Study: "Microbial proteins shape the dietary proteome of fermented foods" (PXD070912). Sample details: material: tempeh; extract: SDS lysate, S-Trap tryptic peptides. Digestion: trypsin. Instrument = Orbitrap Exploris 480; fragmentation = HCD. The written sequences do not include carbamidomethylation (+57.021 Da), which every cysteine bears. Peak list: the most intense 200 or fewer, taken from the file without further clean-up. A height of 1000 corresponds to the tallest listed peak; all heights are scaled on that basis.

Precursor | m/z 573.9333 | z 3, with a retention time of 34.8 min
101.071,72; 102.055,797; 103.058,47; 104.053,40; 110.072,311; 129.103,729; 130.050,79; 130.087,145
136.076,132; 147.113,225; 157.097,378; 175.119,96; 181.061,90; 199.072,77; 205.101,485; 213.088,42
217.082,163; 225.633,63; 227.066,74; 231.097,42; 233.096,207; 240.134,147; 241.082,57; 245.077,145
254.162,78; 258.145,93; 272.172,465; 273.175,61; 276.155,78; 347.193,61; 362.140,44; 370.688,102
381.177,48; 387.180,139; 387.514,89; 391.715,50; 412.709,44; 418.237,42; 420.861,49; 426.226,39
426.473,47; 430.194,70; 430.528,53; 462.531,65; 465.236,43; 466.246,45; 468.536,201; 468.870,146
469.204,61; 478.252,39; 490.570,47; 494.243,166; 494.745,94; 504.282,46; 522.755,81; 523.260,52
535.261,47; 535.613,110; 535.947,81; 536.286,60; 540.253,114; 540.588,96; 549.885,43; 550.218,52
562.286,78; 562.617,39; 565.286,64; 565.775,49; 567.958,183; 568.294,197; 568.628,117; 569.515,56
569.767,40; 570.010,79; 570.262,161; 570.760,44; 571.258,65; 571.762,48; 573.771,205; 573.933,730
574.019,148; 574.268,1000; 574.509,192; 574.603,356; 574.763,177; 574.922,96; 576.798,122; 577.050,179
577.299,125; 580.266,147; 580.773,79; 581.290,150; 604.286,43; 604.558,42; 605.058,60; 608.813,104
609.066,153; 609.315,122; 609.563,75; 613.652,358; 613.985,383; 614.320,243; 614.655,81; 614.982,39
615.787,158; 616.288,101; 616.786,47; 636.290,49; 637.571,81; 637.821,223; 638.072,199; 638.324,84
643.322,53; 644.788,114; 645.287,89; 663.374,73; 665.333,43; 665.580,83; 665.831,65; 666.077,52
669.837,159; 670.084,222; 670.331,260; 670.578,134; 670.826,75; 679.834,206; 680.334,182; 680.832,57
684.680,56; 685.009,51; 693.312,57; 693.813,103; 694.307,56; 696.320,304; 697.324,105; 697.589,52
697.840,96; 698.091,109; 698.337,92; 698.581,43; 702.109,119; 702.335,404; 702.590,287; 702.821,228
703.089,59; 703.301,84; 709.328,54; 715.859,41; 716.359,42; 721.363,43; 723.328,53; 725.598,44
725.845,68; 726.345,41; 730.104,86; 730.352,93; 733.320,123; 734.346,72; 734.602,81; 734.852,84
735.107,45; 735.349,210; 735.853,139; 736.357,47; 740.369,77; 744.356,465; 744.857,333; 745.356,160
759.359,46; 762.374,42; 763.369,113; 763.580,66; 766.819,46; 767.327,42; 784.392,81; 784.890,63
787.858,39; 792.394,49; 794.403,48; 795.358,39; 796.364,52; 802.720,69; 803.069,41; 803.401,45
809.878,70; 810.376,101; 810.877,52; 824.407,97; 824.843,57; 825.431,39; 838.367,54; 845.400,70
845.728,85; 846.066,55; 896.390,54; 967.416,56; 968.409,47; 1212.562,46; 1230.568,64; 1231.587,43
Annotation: y1 +K = 147.113, y2 +E = 276.155, y3 +A = 347.193, y5 +YA = 581.290, y6 +D = 696.320, y7 +K = 824.407, y7^2 = 412.709, y8^2 +Y = 494.243, y11 +GGE = 1230.568, y11^2 = 615.787, y12^2 +K = 679.834, y13^2 +E = 744.356, y14^2 +M = 809.878, y14^3 = 540.253, b2 +TM = 233.096, b3 +E = 362.140, b7 = 733.320, b8 +Y = 896.390, b10^2 +KD = 570.262, y1-H2O = 129.103, y1-NH3 = 130.087, y2-H2O = 258.145, y11-H2O = 1212.562, y13-H2O^2 = 735.349, a2 = 205.101, prec^3 = 573.933, imm E = 102.055, imm M = 104.053, imm Y = 136.076, imm E isotope = 103.058, y8^2 isotope = 494.745, y14^3 isotope = 540.588, b10^2 isotope = 570.760, prec^3 isotope = 574.268, prec^3 2nd isotope = 574.603, y11^2 isotope = 616.288, y11^2 2nd isotope = 616.786, y12^2 isotope = 680.334, y12^2 2nd isotope = 680.832, y6 isotope = 697.324, y13-H2O^2 isotope = 735.853, y13-H2O^2 2nd isotope = 736.357, y13^2 isotope = 744.857, y13^2 2nd isotope = 745.356, y14^2 isotope = 810.376, y14^2 2nd isotope = 810.877
Best match: TMEKGGEYKDYAAEK, confident
Modified residues: none | Elemental formula: C74H114N18O27S | Monoisotopic mass: 1718.7822 Da | Precursor error: -2.4 ppm | Share of listed intensity explained: 38% | Bonds covered: 11 of 14 | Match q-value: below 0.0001 | Neutral mass: 1718.778 Da | Stretches of unproven order: G5-E7, Y11-A12